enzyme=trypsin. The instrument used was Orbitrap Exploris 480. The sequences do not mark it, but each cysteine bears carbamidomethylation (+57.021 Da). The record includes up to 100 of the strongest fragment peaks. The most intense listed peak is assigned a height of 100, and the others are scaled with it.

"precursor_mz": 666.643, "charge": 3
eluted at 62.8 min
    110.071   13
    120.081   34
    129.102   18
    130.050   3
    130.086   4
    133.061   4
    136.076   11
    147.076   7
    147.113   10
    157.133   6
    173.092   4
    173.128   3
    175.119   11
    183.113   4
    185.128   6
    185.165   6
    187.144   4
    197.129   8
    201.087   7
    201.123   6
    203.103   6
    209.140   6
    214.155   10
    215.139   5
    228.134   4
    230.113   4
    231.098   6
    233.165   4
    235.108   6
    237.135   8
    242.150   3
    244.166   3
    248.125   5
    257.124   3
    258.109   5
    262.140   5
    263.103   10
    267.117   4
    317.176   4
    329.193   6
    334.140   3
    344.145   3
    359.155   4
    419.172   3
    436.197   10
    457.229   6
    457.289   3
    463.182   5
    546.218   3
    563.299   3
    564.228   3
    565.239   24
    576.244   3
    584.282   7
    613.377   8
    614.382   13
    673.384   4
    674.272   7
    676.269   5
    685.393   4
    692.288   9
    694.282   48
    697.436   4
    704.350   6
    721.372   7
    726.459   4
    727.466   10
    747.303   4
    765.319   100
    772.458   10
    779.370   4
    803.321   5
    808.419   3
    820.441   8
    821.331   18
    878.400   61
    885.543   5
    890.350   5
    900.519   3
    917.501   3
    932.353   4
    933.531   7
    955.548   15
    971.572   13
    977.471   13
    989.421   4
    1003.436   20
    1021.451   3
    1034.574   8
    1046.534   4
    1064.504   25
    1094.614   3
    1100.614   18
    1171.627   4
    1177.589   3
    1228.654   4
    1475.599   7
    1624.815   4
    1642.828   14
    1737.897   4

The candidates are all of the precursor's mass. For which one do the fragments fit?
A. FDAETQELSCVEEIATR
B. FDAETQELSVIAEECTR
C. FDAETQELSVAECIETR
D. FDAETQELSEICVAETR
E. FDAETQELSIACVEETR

B, namely FDAETQELSVIAEECTR.

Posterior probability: 99%
Ion assignments:
m/z 175.119: y1
m/z 436.197: y3
m/z 565.239: y4
m/z 694.282: y5
m/z 765.319: y6
m/z 878.400: y7
m/z 977.471: y8
m/z 1064.504: y9
m/z 1177.589: y10
m/z 263.103: b2
m/z 334.140: b3
m/z 463.182: b4
m/z 564.228: b5
m/z 692.288: b6
m/z 821.331: b7
m/z 1021.451: b9
m/z 419.172: y3-NH3
m/z 676.269: y5-H2O
m/z 747.303: y6-H2O
m/z 546.218: b5-H2O
m/z 674.272: b6-H2O
m/z 803.321: b7-H2O
m/z 1003.436: b9-H2O
m/z 235.108: a2
m/z 157.133: int IA-CO
m/z 173.092: int AE-CO
m/z 173.128: int LS-CO
m/z 183.113: int LS-H2O
m/z 185.128: int IA
m/z 201.087: int AE
m/z 201.123: int LS
m/z 203.103: int ET-CO
m/z 230.113: int TQ
m/z 231.098: int ET
m/z 258.109: int QE
m/z 359.155: int ETQ
m/z 120.081: immonium F